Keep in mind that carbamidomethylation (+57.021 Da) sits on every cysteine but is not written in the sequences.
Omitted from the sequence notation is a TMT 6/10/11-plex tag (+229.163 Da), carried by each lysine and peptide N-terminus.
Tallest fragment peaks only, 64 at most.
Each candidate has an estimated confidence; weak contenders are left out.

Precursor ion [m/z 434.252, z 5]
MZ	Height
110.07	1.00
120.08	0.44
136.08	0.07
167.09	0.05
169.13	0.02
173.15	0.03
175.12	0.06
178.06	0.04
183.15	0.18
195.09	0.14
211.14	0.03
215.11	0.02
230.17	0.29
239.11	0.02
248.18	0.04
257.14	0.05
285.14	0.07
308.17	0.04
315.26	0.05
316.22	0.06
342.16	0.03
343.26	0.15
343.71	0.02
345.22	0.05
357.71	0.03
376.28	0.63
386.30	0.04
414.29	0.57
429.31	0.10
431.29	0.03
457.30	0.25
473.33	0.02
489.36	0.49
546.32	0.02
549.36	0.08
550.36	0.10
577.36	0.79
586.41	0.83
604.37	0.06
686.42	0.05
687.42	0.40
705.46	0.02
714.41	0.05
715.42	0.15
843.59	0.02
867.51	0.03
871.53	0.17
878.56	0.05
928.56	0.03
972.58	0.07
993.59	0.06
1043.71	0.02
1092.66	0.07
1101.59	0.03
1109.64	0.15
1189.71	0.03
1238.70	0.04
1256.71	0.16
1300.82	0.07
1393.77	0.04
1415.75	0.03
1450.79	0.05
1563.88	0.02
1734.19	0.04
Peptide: NLFIGHFHTPKNQR
Confidence: 95%
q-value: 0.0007
Precursor neutral mass: 2166.224 Da
Annotation: 110.07 -> H immonium, 120.08 -> F immonium, 175.12 -> y1, 230.17 -> whole tag, 308.17 -> int IGH, 316.22 -> a1, 342.16 -> int GHF, 429.31 -> a2, 457.30 -> b2, 546.32 -> y7-H2O^2, 604.37 -> b3, 871.53 -> y5, 972.58 -> y6, 1109.64 -> y7, 1238.70 -> y8-H2O, 1256.71 -> y8, 1393.77 -> b10, 1450.79 -> y10, 1563.88 -> y11

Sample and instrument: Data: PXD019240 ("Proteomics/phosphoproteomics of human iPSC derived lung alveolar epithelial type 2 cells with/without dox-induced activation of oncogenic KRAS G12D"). Species: Homo sapiens. Sample conditions: strain: iPSC line with NKX2-1 GFP and SFTPC tdTomato reporters; material: iPSC-derived alveolar epithelial type 2 cells; genotype: doxycycline-inducible KRAS G12D in AAVS1; extract: whole proteome; tmt mix: doxycycline vs vehicle. The proteins underwent trypsin digestion. Run on Q Exactive HF-X. Charge deconvolution was applied to those fragments whose charge was readable.